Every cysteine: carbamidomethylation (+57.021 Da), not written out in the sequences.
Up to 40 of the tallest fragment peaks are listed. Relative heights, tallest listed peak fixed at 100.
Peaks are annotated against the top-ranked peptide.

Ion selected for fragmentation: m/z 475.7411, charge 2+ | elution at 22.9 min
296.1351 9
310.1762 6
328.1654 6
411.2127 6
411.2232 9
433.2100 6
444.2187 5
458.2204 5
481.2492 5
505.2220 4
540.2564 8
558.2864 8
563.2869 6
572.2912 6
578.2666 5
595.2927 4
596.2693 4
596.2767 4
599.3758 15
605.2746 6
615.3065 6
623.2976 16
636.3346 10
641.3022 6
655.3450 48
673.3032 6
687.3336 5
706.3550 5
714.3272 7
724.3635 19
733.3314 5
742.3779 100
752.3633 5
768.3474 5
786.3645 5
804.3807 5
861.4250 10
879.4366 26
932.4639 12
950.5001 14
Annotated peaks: 296.1351 b3 | 310.1762 y2 | 411.2232 y3 | 433.2100 internal-SPFT | 540.2564 b5 | 558.2864 y4 | 623.2976 b6-H2O | 641.3022 b6 | 655.3450 y5 | 724.3635 y6-H2O | 742.3779 y6 | 786.3645 b7-H2O | 861.4250 y7-H2O | 879.4366 y7
Proposed peptides:
1. AHSPFTYK - 0.99
Modified residues: none; Monoisotopic mass: 949.4658 Da; Matched intensity: 62%; Bond coverage: 6 of 7; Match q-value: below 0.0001; Residues whose order the peaks leave open: Y7-K8

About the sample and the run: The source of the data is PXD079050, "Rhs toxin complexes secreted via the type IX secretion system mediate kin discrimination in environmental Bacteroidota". The sample analysed here came from Chryseobacterium nematophagum. The digesting enzyme was trypsin. The instrument used was timsTOF HT.